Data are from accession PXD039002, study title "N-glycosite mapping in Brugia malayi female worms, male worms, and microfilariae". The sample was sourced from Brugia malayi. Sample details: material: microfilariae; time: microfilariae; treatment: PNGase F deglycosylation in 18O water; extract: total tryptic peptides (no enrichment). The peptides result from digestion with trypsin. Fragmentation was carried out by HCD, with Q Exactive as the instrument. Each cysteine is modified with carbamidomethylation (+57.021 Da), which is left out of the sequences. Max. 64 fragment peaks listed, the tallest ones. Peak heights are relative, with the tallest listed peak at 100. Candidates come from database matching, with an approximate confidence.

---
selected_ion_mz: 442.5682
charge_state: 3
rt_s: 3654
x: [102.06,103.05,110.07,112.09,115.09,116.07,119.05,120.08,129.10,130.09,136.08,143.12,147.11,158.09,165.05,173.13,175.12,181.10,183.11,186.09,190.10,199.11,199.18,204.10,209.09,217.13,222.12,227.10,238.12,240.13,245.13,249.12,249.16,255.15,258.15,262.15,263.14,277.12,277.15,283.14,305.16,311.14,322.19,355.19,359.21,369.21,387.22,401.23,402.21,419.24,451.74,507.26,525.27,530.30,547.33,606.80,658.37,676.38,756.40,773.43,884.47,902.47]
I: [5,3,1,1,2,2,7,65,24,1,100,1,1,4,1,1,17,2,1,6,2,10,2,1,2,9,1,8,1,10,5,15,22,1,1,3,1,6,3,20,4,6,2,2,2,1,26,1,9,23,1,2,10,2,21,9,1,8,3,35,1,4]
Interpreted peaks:
175.12	y1
322.19	y2
419.24	y3
547.33	y4
676.38	y5
773.43	y6
387.22	y6++
902.47	y7
451.74	y7++
525.27	y8++
606.80	y9++
277.15	b2
158.09	y1-NH3
305.16	y2-NH3
401.23	y3-H2O
402.21	y3-NH3
530.30	y4-NH3
658.37	y5-H2O
756.40	y6-NH3
884.47	y7-H2O
249.16	a2
199.11	internal EP-CO
209.09	internal EP-H2O
217.13	internal PF-CO
227.10	internal EP
240.13	internal EK-H2O
245.13	internal PF
249.12	internal FE-CO
258.15	internal EK
277.12	internal FE
283.14	internal YF-CO
311.14	internal YF
355.19	internal PEK
102.06	immonium E
112.09	immonium R-NH3
120.08	immonium F
136.08	immonium Y
What it could be:
#1 LYFEPEKPFR (secure)
PTMs: none
Chemical formula: C65H92N14O16
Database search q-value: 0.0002
Observed mass: 1324.683 Da
Order not shown by the fragments: none